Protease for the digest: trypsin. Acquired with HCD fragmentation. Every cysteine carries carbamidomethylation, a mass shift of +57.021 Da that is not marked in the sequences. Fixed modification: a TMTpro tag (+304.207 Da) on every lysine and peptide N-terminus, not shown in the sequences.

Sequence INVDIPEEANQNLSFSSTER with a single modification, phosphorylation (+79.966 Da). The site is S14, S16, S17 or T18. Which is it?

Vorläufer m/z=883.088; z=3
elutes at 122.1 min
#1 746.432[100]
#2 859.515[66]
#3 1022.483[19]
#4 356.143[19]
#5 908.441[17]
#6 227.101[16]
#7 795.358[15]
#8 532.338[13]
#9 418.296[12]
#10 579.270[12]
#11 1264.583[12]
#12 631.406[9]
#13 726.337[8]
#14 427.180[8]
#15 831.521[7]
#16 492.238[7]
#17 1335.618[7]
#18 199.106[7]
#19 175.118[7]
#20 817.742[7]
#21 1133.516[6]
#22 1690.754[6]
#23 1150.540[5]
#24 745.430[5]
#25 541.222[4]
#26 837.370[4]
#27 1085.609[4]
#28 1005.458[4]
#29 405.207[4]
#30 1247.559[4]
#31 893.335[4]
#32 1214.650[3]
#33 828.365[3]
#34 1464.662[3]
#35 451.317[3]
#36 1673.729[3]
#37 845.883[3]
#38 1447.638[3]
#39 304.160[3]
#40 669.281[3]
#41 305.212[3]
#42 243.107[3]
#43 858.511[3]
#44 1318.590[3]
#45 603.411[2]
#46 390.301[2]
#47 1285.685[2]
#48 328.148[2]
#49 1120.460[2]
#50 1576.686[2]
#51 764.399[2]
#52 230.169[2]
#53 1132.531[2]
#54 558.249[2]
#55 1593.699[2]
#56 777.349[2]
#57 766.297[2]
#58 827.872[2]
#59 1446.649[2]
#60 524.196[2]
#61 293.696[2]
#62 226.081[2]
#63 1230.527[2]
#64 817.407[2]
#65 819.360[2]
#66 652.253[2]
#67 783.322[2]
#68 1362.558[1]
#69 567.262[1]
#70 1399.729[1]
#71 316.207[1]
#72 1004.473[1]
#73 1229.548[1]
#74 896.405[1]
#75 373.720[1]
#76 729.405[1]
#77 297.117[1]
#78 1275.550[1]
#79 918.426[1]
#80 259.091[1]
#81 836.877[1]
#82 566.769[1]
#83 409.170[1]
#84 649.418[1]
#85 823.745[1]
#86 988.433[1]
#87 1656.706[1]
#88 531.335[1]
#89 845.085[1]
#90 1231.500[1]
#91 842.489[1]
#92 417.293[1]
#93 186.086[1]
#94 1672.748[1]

The ions y5 at 579.270 and y6 at 726.337 fit S14 and not S16. The fragment evidence, y4 at 492.238, y5 at 579.270 and y6 at 726.337, agrees with S14 but not with S17. y4 at 492.238, y5 at 579.270 and y6 at 726.337: consistent with S14, not with T18. The site turns out to be S14: INVDIPEEANQNLS(ph)FSSTER.

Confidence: 99%
Explained peaks: 175.118 [y1], 186.086 [int AN], 199.106 [int PE-CO], 227.101 [int PE], 243.107 [int NQ], 259.091 [int EE], 304.160 [y2], 305.212 [whole tag], 356.143 [int PEE], 390.301 [a1], 405.207 [y3], 418.296 [b1], 427.180 [int PEEA], 492.238 [y4], 532.338 [b2], 541.222 [int PEEAN], 579.270 [y5], 603.411 [a3], 631.406 [b3], 669.281 [int PEEANQ], 726.337 [y6], 729.405 [b4-NH3], 746.432 [b4], 795.358 [y7-H3PO4], 831.521 [a5], 842.489 [b5-NH3], 845.883 [y15-H3PO4^2], 859.515 [b5], 893.335 [y7], 908.441 [y8-H3PO4], 1022.483 [y9-H3PO4], 1085.609 [b7], 1120.460 [y9], 1150.540 [y10-H3PO4], 1214.650 [b8], 1231.500 [y10-NH3], 1264.583 [y11-H3PO4], 1285.685 [b9], 1335.618 [y12-H3PO4], 1362.558 [y11], 1399.729 [b10], 1464.662 [y13-H3PO4], 1593.699 [y14-H3PO4], 1690.754 [y15-H3PO4]